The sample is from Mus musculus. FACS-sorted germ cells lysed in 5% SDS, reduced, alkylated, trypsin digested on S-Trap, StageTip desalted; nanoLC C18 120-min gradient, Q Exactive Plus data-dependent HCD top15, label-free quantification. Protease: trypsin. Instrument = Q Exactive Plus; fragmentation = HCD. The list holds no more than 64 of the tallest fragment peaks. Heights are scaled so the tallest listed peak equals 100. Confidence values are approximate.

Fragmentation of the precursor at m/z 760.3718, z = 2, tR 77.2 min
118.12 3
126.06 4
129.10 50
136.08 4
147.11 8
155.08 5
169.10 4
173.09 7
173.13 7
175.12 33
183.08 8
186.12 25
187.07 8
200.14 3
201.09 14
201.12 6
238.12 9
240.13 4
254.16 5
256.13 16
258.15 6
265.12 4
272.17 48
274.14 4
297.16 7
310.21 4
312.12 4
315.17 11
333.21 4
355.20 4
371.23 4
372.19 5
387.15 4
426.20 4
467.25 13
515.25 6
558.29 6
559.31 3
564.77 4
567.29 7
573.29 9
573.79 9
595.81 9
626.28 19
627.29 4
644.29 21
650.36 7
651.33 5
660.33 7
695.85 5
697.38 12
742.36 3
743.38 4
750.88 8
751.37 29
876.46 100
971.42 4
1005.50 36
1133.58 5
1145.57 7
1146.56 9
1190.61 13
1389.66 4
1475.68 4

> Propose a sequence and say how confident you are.
EAEGKEPEQFLSR [90%]

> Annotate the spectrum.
[(175.12, "y1 +R"), (650.36, "y5"), (876.46, "y7 +PE"), (1005.50, "y8 +E"), (1133.58, "y9 +K"), (567.29, "y9(2+)"), (1190.61, "y10 +G"), (595.81, "y10(2+)"), (660.33, "y11(2+) +E"), (695.85, "y12(2+) +A"), (201.09, "b2 +EA"), (387.15, "b4 +EG"), (515.25, "b5 +K"), (644.29, "b6 +E"), (558.29, "y9-H2O(2+)"), (651.33, "y11-H2O(2+)"), (183.08, "b2-H2O"), (312.12, "b3-H2O"), (626.28, "b6-H2O"), (173.09, "a2"), (751.37, "prec-H2O(2+)"), (173.13, "int. LS-CO"), (186.12, "int. GK"), (187.07, "int. EG"), (201.12, "int. LS"), (240.13, "int. KE-H2O"), (258.15, "int. KE"), (297.16, "int. EGK-H2O"), (315.17, "int. EGK"), (355.20, "int. KEP")]

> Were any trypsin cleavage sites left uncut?
1, located after K5.

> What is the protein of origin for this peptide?
IQ calmodulin-binding motif-containing protein 1 (Iqcb1, Q8BP00), residues 529 to 541.